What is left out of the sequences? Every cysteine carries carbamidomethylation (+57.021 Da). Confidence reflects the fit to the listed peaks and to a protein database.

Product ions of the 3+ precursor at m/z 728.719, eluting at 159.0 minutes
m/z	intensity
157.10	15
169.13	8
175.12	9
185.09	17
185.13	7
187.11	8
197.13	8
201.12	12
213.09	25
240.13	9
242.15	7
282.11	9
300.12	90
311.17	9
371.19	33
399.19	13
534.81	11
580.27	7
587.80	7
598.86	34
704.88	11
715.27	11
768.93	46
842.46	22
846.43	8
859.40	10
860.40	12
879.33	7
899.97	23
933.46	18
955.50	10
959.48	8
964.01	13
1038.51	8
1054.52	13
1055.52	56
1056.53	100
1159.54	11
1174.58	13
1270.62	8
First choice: GSIQDFPGADPLRDAEVLRK, probability 90%
Formula: C95H154N28O31
Calculated mass: 2183.1335 Da
Bonds covered: 5 of 19
From protein: Annexin (anxa11a, B8A4V2)
Position in protein: 213-232
Protein's organism: Danio rerio
Stretches of unproven order: G1-I3, P7-D10, P11-K20
Interpreted peaks:
m/z 768.93: y(14)^2+
m/z 598.86: y(10)^2+
m/z 899.97: y(16)^2+
m/z 842.46: y(15)^2+
m/z 964.01: y(17)^2+
m/z 955.50: y(17)-17^2+
m/z 240.13: b(3)-18

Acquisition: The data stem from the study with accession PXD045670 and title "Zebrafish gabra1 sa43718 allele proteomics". Taxonomy: Danio rerio. TCA precipitation, PreOmics iST tryptic digestion, C18 nanoLC (180 min gradient), Q Exactive Plus DDA top10 positive mode, label-free spectral counts. The sample: material: whole brain homogenate. Protease used: trypsin.